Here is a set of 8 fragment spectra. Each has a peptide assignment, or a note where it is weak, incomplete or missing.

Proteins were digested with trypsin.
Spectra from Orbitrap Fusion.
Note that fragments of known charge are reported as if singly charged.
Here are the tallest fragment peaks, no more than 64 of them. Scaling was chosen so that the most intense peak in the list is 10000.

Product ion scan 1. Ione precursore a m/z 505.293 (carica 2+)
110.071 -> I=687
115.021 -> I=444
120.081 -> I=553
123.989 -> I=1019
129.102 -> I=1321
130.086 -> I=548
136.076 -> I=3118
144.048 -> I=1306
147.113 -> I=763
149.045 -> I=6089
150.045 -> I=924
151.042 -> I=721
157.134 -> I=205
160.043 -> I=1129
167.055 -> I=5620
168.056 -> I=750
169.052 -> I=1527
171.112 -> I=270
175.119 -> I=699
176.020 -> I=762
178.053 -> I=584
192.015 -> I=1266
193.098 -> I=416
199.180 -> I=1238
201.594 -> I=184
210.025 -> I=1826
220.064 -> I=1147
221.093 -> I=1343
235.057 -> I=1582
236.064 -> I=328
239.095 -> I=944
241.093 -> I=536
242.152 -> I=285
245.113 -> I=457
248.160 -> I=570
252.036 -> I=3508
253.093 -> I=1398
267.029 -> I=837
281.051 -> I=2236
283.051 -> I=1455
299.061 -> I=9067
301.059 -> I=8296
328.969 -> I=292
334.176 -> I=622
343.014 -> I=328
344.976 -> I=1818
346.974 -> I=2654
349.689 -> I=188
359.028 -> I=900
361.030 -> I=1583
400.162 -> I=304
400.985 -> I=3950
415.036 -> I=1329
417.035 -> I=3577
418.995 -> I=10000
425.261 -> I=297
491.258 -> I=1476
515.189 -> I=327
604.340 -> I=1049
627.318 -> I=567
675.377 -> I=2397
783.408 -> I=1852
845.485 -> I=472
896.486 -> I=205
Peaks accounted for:
783.41: y7
199.18: a2
175.12: y1
110.07: H immonium
627.32: y5
425.26: y3
896.49: y8
Proposed peptide: ILGVSDHIR
P(correct): 60%

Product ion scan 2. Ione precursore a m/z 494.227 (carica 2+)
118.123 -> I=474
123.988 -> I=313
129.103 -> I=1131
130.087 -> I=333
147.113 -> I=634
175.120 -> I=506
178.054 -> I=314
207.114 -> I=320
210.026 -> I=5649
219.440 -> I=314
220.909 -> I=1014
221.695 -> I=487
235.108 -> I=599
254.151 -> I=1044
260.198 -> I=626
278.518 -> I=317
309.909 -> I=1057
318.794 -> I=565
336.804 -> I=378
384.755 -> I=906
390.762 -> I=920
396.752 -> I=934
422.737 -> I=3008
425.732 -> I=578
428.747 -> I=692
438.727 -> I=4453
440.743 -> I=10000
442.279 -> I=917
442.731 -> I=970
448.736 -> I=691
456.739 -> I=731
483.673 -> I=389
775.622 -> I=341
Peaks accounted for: -
Proposed peptide: none found

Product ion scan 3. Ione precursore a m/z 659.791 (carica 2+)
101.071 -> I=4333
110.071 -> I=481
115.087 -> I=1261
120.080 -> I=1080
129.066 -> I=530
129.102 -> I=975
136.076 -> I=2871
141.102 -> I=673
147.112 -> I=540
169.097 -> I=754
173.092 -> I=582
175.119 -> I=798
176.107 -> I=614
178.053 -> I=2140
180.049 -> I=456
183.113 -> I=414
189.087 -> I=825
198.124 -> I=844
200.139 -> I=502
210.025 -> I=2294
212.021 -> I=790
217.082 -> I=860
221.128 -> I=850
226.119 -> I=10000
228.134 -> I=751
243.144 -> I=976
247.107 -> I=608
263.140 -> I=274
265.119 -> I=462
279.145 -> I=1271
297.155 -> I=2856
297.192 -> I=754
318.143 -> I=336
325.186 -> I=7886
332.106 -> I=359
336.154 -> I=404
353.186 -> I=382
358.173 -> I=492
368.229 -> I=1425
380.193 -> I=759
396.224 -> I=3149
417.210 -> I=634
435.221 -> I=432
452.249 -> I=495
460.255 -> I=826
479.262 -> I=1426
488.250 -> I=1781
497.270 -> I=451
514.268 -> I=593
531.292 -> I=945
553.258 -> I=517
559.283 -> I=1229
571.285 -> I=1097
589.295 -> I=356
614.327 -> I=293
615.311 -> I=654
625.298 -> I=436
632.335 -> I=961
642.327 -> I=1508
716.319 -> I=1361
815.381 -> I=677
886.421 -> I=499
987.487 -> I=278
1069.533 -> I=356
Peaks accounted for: -
Proposed peptide: not identified

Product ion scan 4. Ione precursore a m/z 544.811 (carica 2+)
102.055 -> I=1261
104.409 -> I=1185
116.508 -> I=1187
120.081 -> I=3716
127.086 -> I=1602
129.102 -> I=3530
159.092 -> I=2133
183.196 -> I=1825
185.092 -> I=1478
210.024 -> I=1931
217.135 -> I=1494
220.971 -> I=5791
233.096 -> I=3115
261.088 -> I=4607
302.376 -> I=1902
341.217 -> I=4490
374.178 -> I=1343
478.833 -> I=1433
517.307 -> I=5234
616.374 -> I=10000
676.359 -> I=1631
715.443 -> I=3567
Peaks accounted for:
616.37: y6
517.31: y5
261.09: b2
715.44: y7
233.10: a2
374.18: b3
102.06: a1
Proposed peptide: EMLVVALTGR
P(correct): 85%
Modifications: none | Formula: C47H85N13O14S | Bond coverage: 4 of 9

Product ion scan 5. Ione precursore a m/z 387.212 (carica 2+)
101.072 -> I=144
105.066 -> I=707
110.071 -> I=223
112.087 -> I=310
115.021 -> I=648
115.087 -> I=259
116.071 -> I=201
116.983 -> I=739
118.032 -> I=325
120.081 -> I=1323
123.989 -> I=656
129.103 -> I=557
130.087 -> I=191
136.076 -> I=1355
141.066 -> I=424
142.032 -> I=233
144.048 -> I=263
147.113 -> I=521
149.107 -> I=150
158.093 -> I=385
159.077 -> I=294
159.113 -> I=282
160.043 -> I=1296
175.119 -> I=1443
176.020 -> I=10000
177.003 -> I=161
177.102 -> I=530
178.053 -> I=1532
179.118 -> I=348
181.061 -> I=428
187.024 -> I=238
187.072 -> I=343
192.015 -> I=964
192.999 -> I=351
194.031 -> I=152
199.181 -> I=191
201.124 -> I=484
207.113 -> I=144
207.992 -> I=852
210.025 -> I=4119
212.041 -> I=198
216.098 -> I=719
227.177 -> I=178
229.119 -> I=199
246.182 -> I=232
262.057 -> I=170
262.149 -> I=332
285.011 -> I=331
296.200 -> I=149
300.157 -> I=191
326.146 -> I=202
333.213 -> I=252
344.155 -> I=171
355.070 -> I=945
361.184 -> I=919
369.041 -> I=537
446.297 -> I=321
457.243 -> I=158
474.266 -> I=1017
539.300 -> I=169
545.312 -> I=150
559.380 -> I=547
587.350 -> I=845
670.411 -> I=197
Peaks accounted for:
175.12: y1
474.27: y4
361.18: y3
587.35: y5
158.09: y1-17
187.07: b2
112.09: R-17 immonium
159.08: a2
300.16: b3
344.16: y3-17
457.24: y4-17
Proposed peptide: ADLLGER
P(correct): 55%

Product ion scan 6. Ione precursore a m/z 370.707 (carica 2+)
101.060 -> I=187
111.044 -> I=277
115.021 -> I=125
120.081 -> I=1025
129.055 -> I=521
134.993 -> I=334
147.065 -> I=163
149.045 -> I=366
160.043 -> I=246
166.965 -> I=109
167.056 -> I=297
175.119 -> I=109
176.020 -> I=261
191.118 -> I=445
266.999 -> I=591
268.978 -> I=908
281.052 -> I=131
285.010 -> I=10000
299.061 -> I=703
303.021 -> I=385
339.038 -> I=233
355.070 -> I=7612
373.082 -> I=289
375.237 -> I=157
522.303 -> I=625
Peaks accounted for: -
Proposed peptide: unidentified

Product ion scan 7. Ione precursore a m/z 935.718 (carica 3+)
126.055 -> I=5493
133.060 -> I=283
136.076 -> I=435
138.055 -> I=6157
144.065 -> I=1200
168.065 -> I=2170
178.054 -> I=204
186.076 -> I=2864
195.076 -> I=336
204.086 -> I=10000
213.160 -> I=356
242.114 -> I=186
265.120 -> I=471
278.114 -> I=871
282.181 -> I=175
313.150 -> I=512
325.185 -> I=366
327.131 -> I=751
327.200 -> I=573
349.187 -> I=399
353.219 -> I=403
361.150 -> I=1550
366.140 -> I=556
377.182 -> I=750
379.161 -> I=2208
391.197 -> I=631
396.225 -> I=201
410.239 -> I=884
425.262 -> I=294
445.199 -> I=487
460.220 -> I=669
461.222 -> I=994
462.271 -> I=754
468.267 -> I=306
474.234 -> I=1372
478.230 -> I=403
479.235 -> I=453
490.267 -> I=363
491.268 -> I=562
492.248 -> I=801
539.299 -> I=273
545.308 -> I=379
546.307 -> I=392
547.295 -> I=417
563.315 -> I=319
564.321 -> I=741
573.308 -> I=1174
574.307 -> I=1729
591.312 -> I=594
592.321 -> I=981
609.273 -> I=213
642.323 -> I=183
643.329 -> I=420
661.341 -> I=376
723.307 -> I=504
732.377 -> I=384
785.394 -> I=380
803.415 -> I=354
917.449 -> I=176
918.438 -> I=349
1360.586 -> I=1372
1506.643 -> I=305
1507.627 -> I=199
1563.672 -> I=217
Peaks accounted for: -
Proposed peptide: none found

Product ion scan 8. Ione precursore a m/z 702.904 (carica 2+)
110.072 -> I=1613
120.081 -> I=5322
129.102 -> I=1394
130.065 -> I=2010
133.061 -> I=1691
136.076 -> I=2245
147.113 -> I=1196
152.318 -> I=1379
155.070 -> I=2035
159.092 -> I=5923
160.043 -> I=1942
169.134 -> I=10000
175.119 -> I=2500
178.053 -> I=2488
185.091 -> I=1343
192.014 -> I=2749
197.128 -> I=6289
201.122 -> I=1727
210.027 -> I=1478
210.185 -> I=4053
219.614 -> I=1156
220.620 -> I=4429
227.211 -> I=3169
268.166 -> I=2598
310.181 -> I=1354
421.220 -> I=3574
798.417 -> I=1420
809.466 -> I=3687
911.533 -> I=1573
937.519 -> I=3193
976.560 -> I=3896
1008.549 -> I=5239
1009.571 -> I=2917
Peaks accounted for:
120.08: F immonium
1008.55: y9
809.47: y7
937.52: y8
268.17: int(PVA)
175.12: y1
201.12: b2
Proposed peptide: LSPVAQAFVAFVR
P(correct): 90%
Modifications: none | Formula: C67H105N17O16 | Bond coverage: 5 of 12